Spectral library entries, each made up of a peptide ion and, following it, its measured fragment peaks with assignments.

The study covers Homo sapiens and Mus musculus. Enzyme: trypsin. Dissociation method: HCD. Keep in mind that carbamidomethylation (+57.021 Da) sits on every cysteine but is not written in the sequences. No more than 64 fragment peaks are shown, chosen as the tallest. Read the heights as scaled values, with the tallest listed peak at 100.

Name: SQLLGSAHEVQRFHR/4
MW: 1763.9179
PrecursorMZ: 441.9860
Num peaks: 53
110.071 3 immonium H
120.081 2 immonium F
129.102 2
130.086 1
147.113 2
158.092 2 y1-NH3
175.119 10 y1
181.061 3
181.097 4
185.092 4
197.129 1
199.071 1 b2-NH3
199.180 5
201.105 6
213.087 8
216.098 7 b2
229.100 3
305.160 1
322.188 2
342.130 3
344.126 2
366.669 4
370.196 3 y8^3
375.674 98
393.876 1 y9^3
409.220 9
415.976 1
417.192 8
421.741 1 y6^2
422.886 2 y10^3
425.972 2
432.682 2
479.587 3 y12^3
486.261 3 y7^2
520.251 1
538.261 24
554.295 1
554.791 4 y8^2
590.313 3 y9^2
633.825 4 y10^2
635.278 1
636.268 1
653.288 53
653.826 3 y11-NH3^2
662.337 26 y11^2
710.369 1 y12-NH3^2
718.878 7 y12^2
732.328 1
733.317 2
750.341 100
750.474 2
804.351 1
1149.557 1
Match confidence: near certain